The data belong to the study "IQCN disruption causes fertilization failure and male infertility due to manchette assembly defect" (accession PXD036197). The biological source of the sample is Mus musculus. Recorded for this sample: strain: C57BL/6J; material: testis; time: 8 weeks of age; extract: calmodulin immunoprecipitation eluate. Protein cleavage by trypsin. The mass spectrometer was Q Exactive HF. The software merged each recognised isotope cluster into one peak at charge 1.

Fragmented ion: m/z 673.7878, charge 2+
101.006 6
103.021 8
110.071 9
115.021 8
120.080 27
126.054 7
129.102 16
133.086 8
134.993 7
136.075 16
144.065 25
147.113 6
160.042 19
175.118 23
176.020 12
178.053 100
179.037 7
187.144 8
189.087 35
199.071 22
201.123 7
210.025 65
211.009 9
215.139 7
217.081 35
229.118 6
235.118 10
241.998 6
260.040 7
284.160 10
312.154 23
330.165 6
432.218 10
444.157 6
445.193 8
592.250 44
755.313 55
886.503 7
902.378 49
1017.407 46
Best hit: DTLDFYC[+57.0215]QER, probability 99%
PTMs: carbamidomethylation on C7; Formula: C57H83N15O21S; Intensity explained: 49%; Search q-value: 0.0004; Source protein: Tektin-like protein 1 (Tektl1, Q9D4K7); Taxon: Mus musculus; Order not shown by the fragments: D1-T2, F5-Y6, Q8-E9
What each peak is: y1 175.118 | y3 432.218 | y6 902.378 | y7 1017.407 | b2 217.081 | b3 330.165 | b4 445.193 | b6 755.313 | b2-H2O 199.071 | b3-H2O 312.154 | a2 189.087 | int(TL-CO) 187.144 | int(LD-CO) 201.123 | int(TL) 215.139 | int(LD) 229.118 | imm F 120.080 | imm Y 136.075